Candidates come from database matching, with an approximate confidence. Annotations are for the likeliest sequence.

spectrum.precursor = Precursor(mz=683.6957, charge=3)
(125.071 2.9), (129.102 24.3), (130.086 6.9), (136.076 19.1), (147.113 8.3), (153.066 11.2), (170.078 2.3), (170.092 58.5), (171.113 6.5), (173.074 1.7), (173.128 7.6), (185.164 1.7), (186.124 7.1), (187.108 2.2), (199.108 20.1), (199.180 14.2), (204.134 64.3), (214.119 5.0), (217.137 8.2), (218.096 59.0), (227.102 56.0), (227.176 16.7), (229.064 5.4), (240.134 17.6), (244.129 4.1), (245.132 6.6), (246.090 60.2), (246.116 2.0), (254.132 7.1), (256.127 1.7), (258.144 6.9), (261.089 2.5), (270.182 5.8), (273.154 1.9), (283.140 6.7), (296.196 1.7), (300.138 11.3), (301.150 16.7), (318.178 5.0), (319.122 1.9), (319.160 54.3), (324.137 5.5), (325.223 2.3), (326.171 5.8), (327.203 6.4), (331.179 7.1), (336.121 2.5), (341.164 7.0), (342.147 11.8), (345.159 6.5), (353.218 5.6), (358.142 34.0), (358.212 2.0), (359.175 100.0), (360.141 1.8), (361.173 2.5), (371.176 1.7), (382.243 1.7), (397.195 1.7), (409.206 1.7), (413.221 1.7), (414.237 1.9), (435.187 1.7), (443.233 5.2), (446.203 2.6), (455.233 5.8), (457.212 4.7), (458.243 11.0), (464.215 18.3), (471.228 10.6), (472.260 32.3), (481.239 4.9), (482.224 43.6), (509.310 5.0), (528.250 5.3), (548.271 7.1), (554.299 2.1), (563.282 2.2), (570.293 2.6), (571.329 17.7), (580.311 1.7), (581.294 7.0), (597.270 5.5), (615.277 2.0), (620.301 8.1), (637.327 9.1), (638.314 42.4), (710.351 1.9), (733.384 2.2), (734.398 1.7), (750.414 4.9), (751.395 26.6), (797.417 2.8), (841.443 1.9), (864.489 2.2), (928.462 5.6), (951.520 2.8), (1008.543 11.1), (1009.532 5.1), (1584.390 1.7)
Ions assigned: y1 +K at 147.11, y2 +G at 204.13, y3 +N(deam) at 319.16, y4 +Y at 482.22, y5 +V at 581.29, y6 +G at 638.31, y7 +I at 751.40, y8 +I at 864.49, y9 +S at 951.52, y10 +G at 1008.54, b2 +NM at 246.09, b3 +I at 359.18, b4 +I at 472.26, b5 +V at 571.33, b7 +PE at 797.42, b8 +M at 928.46, y1-H2O at 129.10, y1-NH3 at 130.09, y2-H2O at 186.12, y2-NH3 at 187.11, y3-H2O at 301.15, y4-H2O at 464.22, b2-NH3 at 229.06, b3-H2O at 341.16, b3-NH3 at 342.15, b4-NH3 at 455.23, b5-NH3 at 554.30, a2 at 218.10, a3 at 331.18, int(IG) at 171.11, int(PE-CO) at 199.11, int(II-CO) at 199.18, int(MI-CO) at 217.14, int(PE) at 227.10, int(II) at 227.18, int(IGS-H2O) at 240.13, int(MI) at 245.13, int(IGS) at 258.14, int(EM) at 261.09, int(IGV) at 270.18, int(VPE) at 326.17, int(YN(deam)G) at 336.12, int(PEM) at 358.14, int(GVYN(deam)) at 435.19, int(VPEM) at 457.21, int(PEMI) at 471.23, int(PEMIG) at 528.25, int(PEMIGS) at 615.28, immonium Y at 136.08
Potential peptides:
- NMIIVPEMIGSIIGVYN(deam)GK - almost certain, 98%
Modified residues: deamidation on N17
Chemical formula: C92H153N21O27S2
Calculated monoisotopic mass: 2048.0686 Da
Mass error: -1.6 ppm
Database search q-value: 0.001
Observed mass: 2048.065 Da
Residues the ladder does not order: N1-M2, P6-E7

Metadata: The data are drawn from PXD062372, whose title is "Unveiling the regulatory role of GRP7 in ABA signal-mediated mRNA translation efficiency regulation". The biological material was derived from Arabidopsis thaliana. The proteins had been digested by trypsin. Ion dissociation was performed by HCD.